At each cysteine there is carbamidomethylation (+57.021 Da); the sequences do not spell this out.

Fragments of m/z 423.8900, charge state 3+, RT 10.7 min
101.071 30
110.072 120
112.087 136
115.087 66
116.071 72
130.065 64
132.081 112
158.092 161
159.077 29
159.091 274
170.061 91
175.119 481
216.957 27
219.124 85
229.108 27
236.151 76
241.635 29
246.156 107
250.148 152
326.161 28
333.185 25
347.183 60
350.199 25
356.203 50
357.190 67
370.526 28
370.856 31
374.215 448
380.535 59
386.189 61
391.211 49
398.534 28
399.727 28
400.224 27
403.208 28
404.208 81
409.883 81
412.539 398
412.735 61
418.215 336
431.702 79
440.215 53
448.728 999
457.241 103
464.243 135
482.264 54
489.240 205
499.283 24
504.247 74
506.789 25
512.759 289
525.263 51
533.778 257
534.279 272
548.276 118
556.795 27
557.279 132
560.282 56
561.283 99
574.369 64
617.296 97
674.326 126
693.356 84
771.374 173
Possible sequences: {"WRRPGGADQAR": "99%"}
Calculated monoisotopic mass: 1268.6487 Da; Bond coverage: 9 of 10; Organism: Frankia alni; Neutral mass: 1268.648 Da
Fragment ions: 175.119 y1, 246.156 y2, 374.215 y3, 489.240 y4, 560.282 y5, 617.296 y6, 674.326 y7, 771.374 y8, 386.189 y8++, 464.243 y9++, 499.283 b3, 250.148 b3++, 391.211 b7++, 448.728 b8++, 512.759 b9++, 548.276 b10++, 158.092 y1-NH3, 356.203 y3-H2O, 357.190 y3-NH3, 533.778 y10-NH3++, 326.161 b2-NH3, 482.264 b3-NH3, 241.635 b3-NH3++, 693.356 b6-NH3, 347.183 b6-NH3++, 440.215 b8-NH3++, 504.247 b9-NH3++, 418.215 prec-NH3+++, 101.071 imm. Q, 112.087 imm. R-NH3, 159.091 imm. W, 534.279 y10-NH3++ iso1

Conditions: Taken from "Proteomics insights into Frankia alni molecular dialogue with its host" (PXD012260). The sample under study is from Frankia alni ACN14a. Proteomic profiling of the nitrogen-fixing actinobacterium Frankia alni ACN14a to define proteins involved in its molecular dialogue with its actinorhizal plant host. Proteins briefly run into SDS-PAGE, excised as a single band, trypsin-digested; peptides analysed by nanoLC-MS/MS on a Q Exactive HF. Sample details: strain: ACN14a. The proteins had been digested by trypsin.